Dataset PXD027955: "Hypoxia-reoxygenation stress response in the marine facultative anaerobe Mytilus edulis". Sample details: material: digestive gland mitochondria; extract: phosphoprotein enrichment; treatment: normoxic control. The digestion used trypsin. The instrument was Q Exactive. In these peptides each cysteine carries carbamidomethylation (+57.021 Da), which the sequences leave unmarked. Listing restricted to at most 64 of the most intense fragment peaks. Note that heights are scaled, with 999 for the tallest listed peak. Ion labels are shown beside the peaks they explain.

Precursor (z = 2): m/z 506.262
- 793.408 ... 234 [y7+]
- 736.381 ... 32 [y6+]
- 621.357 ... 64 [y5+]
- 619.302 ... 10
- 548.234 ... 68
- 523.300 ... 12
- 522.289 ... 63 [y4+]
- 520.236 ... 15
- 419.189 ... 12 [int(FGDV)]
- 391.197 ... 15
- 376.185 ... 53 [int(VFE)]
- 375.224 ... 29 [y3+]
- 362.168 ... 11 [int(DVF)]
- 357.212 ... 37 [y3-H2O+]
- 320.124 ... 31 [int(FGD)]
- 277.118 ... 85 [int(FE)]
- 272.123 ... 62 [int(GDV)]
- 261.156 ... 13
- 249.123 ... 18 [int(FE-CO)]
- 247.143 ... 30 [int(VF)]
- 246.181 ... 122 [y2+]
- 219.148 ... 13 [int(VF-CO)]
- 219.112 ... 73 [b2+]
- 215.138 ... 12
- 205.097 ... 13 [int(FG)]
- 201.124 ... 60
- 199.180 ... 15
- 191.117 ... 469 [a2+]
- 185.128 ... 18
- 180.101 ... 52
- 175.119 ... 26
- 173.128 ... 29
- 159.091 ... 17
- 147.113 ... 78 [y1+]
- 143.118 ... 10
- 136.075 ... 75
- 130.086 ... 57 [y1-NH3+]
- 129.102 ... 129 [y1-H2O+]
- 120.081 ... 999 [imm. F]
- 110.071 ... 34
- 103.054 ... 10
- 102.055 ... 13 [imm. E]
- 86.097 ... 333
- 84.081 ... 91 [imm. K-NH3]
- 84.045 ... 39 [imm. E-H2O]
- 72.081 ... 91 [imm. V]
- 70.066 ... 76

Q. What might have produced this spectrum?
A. AFGDVFEVK [99%]

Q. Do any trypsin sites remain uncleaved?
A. Zero missed sites.

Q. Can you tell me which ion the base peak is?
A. Peak m/z 120.081 -> imm. F: the immonium ion of phenylalanine.

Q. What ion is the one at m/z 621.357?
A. The peak at m/z 621.357 belongs to y5+, i.e. the last 5 residues (VFEVK), charge 1+.

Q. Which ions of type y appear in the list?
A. y1, y2, y3, y4, y5, y6 and y7.